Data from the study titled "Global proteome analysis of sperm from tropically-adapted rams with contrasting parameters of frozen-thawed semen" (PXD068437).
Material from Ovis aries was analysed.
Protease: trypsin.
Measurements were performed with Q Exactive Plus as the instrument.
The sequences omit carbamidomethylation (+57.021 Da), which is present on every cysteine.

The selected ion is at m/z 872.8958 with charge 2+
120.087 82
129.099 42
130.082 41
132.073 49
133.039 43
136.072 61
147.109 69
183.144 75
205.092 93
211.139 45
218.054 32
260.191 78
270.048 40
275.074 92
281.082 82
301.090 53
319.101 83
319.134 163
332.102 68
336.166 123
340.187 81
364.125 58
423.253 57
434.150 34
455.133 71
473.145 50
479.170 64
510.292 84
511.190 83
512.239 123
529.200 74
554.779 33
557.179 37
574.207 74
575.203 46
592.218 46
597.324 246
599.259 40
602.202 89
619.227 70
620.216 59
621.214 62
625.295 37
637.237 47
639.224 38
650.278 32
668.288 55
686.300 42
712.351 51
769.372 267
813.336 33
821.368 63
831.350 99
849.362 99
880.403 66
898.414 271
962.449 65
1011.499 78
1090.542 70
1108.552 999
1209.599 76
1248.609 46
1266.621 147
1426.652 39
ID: FGNCGTPIEGDSSYIK 99%
PTMs: only the fixed ones; Molecular formula: C75H113N19O27S; Theoretical neutral mass: 1743.7774 Da; Intensity explained: 53%; Observed mass: 1743.777 Da
Peaks accounted for: 332.102 = GNC internal | 340.187 = PIE internal | 479.170 = b(4) | 510.292 = y(4) | 512.239 = PIEGD internal | 554.779 = y(10)++ | 597.324 = y(5) | 619.227 = b(6)-H2O | 620.216 = b(6)-NH3 | 625.295 = y(12)-NH3++ | 637.237 = b(6) | 712.351 = y(6) | 769.372 = y(7) | 880.403 = y(8)-H2O | 898.414 = y(8) | 1011.499 = y(9) | 1090.542 = y(10)-H2O | 1108.552 = y(10) | 1209.599 = y(11) | 1248.609 = y(12)-H2O | 1266.621 = y(12) | 1426.652 = y(13)